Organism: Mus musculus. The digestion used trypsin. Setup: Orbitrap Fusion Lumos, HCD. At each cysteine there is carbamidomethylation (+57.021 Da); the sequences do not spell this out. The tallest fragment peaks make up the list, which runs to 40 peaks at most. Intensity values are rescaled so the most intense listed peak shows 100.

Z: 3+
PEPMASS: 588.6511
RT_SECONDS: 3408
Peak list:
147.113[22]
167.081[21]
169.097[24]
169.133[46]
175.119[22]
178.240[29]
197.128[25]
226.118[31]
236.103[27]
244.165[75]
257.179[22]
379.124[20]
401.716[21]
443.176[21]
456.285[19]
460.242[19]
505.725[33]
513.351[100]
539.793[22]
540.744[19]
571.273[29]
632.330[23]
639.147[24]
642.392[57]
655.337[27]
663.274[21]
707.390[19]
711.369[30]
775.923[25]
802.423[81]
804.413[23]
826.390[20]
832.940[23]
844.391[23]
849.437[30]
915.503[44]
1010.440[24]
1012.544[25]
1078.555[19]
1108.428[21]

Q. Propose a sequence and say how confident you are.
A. VDKITEYLCEPLRK
P(correct): 0.99

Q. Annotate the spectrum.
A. 513.351: y4 | 802.423: y6 | 642.392: y5 | 915.503: y7 | 849.437: b7 | 711.369: y11++ | 832.940: y13++ | 539.793: y8++ | 257.179: y4++ | 147.113: y1 | 401.716: y6++ | 1078.555: y8 | 456.285: b4

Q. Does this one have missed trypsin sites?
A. Yes, 2; the enzyme did not cut after K3 and R13.

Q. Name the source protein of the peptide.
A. AP-1 complex subunit beta-1 (Ap1b1, O35643), residues 115 to 128; number of other genes with the same peptide: 1.

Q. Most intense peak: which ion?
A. Peak at m/z 513.351, assigned y4: the last 4 residues (PLRK), charge 1+.